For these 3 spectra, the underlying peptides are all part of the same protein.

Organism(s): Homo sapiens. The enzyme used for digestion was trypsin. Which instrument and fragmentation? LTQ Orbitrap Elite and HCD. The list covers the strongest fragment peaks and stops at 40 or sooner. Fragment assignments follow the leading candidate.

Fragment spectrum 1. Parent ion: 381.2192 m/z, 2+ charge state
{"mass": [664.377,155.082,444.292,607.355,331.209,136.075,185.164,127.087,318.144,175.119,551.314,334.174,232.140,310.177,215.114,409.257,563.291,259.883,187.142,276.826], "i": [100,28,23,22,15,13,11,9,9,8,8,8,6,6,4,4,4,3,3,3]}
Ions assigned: a_2 (127.087) | imm(Y) (136.075) | b_2 (155.082) | y_1 (175.119) | y_2-NH3 (215.114) | y_2 (232.140) | b_3 (318.144) | y_3 (331.209) | int GYL (334.174) | y_4 (444.292) | y_5 (607.355) | y_6 (664.377)
Matches: {"PGYLVGR": "99%"}

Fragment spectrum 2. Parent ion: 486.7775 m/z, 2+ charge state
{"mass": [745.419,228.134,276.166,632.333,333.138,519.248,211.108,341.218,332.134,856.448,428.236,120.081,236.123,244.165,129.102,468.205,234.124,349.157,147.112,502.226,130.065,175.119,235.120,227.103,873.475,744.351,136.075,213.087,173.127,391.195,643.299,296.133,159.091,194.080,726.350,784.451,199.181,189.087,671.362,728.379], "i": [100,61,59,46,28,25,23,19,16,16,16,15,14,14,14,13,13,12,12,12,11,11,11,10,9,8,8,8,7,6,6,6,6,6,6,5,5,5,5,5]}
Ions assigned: y_1 (175.119) | b_2-NH3 (211.108) | b_2 (228.134) | y_2 (276.166) | b_3 (341.218) | y_3 (391.195) | y_7-H2O^2+ (428.236) | y_4-NH3 (502.226) | y_4 (519.248) | y_5 (632.333) | y_6 (745.419) | y_7-NH3 (856.448) | y_7 (873.475)
Matches: {"VQLIQDTR": "99%"}

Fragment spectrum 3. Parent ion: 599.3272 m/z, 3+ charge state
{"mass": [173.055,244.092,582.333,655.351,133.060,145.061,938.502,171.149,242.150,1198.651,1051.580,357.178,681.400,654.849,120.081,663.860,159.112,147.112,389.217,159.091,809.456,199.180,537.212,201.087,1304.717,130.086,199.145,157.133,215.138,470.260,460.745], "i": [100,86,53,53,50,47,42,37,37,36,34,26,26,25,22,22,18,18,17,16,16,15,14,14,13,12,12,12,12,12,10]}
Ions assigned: imm(F) (120.081) | y_1-NH3 (130.086) | a_1 (145.061) | y_1 (147.112) | y_3^2+ (159.112) | b_1 (173.055) | int IQ (242.150) | b_2 (244.092) | b_3 (357.178) | int IQF (389.217) | y_8-H2O^2+ (460.745) | b_4 (470.260) | y_5 (582.333) | y_11-H2O^2+ (654.849) | y_11-NH3^2+ (655.351) | y_11^2+ (663.860) | y_6 (681.400) | y_7 (809.456) | y_8 (938.502) | y_9 (1051.580) | y_10 (1198.651)
Matches: {"[+43.0058]-EALIQFLEQVHQGIK": "90%"}

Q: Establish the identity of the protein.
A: Carboxypeptidase N catalytic chain (CPN1, P15169).

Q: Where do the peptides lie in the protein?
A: VQLIQDTR (115-122), PGYLVGR (145-151), EALIQFLEQVHQGIK (329-343).

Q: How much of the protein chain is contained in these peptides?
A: 7% coverage, from 30 of 458 residues.